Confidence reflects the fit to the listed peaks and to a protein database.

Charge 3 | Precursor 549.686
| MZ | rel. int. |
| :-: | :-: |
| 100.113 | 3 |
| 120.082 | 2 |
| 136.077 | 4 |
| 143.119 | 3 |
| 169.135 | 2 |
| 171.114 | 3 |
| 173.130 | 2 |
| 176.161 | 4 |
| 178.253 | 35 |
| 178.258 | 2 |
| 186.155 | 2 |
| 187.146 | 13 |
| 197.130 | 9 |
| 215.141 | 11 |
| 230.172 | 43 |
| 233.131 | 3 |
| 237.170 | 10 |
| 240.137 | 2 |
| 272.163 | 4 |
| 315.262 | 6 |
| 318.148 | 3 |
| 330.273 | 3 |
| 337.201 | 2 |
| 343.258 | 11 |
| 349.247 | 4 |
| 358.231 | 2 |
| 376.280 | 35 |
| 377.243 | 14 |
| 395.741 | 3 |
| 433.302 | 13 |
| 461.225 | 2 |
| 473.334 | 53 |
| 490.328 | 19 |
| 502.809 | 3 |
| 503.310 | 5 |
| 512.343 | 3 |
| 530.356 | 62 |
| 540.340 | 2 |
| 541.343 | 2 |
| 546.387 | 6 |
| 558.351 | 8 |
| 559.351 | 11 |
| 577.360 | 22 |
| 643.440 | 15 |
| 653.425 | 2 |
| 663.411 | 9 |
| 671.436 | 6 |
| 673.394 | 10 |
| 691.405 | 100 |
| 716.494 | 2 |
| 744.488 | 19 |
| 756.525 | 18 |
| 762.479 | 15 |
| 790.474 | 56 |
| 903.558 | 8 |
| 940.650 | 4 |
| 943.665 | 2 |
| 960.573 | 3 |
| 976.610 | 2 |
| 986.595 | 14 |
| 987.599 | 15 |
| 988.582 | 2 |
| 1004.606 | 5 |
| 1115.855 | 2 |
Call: (+229.16)-FLSNVITLGPK(+229.16)
P(correct): 0.99
Lower-ranked matches: n/a
Mods: a TMT 6/10/11-plex tag on the N-terminus and a TMT 6/10/11-plex tag on K11
Monoisotopic mass: 1646.0173 Da
Explained intensity: 77%
Backbone bonds with an ion: 10 of 10
Protein's organism: Desulfitobacterium hafniense
Observed mass: 1646.036 Da
Order not fixed by the main ion series: none
Fragment assignments:
m/z 120.08: Imm-F
m/z 143.12: int(LG-CO)
m/z 171.11: int(LG)
m/z 187.15: int(IT-CO)
m/z 197.13: int(IT-H2O)
m/z 215.14: int(IT)
m/z 230.17: intact tag
m/z 237.17: y2 2+
m/z 272.16: int(TLG)
m/z 349.25: a1
m/z 376.28: y1
m/z 377.24: b1
m/z 473.33: y2
m/z 490.33: b2
m/z 512.34: y3-H2O
m/z 530.36: y3
m/z 559.35: b3-H2O
m/z 577.36: b3
m/z 643.44: y4
m/z 663.41: a4
m/z 673.39: b4-H2O
m/z 691.41: b4
m/z 744.49: y5
m/z 762.48: a5
m/z 790.47: b5
m/z 903.56: b6
m/z 976.61: a7
m/z 986.60: b7-H2O
m/z 987.60: b7-H2O 13C
m/z 1004.61: b7

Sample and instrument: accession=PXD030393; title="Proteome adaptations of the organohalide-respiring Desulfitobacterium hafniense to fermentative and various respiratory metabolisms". Sample source (organism): Desulfitobacterium hafniense DCB-2. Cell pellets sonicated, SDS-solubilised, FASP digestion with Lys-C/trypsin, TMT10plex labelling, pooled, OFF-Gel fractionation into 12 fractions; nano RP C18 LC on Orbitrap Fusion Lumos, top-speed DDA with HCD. Sample conditions: strain: DCB-2; material: cells; extract: OFF-Gel peptide fraction; fraction: 12. Digested with trypsin. Acquired on Orbitrap Fusion Lumos with HCD.